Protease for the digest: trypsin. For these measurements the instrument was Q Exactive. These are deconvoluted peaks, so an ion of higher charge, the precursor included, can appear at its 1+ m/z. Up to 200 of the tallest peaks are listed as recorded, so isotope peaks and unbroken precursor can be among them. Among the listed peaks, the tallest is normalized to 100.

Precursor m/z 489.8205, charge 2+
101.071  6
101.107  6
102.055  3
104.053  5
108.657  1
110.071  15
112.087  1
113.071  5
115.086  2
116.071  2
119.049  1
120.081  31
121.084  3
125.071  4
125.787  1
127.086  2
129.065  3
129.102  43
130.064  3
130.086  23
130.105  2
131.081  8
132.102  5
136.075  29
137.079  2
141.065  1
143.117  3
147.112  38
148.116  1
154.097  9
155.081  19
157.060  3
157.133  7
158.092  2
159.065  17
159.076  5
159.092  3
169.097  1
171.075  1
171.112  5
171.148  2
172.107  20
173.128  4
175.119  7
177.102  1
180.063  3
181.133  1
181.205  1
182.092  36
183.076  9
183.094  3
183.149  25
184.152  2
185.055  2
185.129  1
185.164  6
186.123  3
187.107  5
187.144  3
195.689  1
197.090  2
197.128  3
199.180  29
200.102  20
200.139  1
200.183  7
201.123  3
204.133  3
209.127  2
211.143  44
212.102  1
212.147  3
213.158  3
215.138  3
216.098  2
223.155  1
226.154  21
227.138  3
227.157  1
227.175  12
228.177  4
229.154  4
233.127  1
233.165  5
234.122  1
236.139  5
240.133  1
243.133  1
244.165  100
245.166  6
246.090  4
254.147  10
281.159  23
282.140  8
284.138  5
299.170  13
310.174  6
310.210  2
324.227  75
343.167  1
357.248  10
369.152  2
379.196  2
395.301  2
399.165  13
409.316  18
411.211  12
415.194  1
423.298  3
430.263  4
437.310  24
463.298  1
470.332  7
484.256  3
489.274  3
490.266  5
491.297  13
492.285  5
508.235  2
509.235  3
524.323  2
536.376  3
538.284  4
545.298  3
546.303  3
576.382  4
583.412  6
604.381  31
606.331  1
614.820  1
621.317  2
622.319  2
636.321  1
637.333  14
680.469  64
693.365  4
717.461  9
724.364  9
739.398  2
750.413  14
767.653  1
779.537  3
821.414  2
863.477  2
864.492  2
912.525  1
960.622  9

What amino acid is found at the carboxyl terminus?
Lysine [K].

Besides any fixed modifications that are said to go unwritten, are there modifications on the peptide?
Negative.

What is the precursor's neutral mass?
Result 977.626 Da; calc: (m/z − 1.00728) × 2.

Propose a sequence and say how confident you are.
QAVPLLIPK
Match probability: 99%

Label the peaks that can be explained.
244.165 = y2; 324.227 = PLL internal; 680.469 = y6; 129.102 = y1-H2O; 147.112 = y1; 182.092 = b2-H2O; 604.381 = b6-H2O; 437.310 = PLLI internal; 281.159 = b3-H2O; 130.086 = y1-NH3; 226.154 = y2-H2O; 172.107 = a2; 200.102 = b2; 299.170 = b3; 357.248 = y3; 183.076 = b2-NH3; 717.461 = b7-H2O; 282.140 = b3-NH3; 470.332 = y4; 101.071 = a1; 245.166 = y2 M+1; 583.412 = y5; 101.107 = Imm-K; 492.285 = b5-NH3; 423.298 = VPLL internal; 183.094 = b2-H2O M+1; 227.138 = y2-NH3; 779.537 = y7; 310.210 = VPL internal; 130.105 = y1-H2O M+1; 379.196 = b4-NH3; 227.157 = y2-H2O M+1; 148.116 = y1 M+1